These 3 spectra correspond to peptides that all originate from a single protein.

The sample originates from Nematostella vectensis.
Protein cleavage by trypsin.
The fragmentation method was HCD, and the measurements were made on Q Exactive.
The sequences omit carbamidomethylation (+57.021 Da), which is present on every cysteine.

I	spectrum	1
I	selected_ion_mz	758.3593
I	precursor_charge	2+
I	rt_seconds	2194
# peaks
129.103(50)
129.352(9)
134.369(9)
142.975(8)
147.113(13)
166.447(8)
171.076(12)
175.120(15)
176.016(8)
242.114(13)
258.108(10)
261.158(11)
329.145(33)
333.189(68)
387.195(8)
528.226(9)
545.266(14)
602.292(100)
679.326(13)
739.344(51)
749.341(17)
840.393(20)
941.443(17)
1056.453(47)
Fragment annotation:
y1: 175.120
y3: 333.189
y5: 545.266
y6: 602.292
y7: 739.344
y8: 840.393
y9: 941.443
y10: 1056.453
y13²⁺: 679.326
b3-H2O: 242.114
b4-H2O: 329.145
prec-H2O²⁺: 749.341
Candidates:
1. ASTSLDTTHGPDTGR | very high, 99%

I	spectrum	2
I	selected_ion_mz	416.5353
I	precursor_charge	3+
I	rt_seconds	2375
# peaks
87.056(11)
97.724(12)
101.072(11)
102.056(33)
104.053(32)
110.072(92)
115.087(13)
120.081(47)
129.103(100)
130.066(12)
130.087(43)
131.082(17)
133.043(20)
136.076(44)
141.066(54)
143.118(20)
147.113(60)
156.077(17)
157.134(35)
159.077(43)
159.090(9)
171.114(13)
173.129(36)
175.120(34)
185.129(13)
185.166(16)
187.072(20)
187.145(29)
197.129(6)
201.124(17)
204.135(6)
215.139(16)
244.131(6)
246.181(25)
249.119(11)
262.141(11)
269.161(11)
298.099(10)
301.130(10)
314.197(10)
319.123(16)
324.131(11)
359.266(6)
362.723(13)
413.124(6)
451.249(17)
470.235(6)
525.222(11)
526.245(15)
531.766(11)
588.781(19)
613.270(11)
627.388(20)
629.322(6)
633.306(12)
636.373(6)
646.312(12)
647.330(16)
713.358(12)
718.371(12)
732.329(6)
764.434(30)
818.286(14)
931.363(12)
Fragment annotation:
y1: 147.113
y2: 246.181
y3: 359.266
y6: 636.373
y8: 764.434
y9²⁺: 451.249
y11²⁺: 588.781
b2: 187.072
y1-H2O: 129.103
y1-NH3: 130.087
a2: 159.077
int DCH: 413.124
immonium H: 110.072
immonium C(cam): 133.043
immonium Y: 136.076
Candidates:
1. ADCHGAGGYLVK | very high, 99%

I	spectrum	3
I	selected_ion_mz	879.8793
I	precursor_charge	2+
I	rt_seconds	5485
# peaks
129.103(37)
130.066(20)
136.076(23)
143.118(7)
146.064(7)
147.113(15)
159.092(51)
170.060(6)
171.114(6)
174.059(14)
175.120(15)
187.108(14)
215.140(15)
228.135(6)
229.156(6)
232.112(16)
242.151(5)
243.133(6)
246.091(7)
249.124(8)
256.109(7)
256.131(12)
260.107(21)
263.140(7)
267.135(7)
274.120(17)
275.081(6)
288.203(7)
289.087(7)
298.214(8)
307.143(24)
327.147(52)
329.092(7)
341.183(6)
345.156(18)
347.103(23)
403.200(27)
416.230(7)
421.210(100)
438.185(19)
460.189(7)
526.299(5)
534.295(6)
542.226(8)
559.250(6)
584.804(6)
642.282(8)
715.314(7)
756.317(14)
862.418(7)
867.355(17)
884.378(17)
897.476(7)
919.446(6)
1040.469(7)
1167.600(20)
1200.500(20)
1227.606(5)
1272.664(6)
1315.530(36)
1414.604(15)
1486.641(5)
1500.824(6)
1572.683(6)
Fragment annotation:
y1: 147.113
y2: 307.143
y3: 438.185
y5: 642.282
y6: 756.317
y7: 884.378
y9: 1040.469
y10: 1200.500
y11: 1315.530
y12: 1414.604
b2: 274.120
b3: 345.156
b5: 559.250
y1-H2O: 129.103
y7-NH3: 867.355
b2-H2O: 256.109
b3-H2O: 327.147
immonium W: 159.092
Candidates:
1. WSAVDCGVQNGFMCK | very high, 99%

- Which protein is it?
  Macrophage mannose receptor 1-like (NEMVEDRAFT_v1g196785, A7RGD7).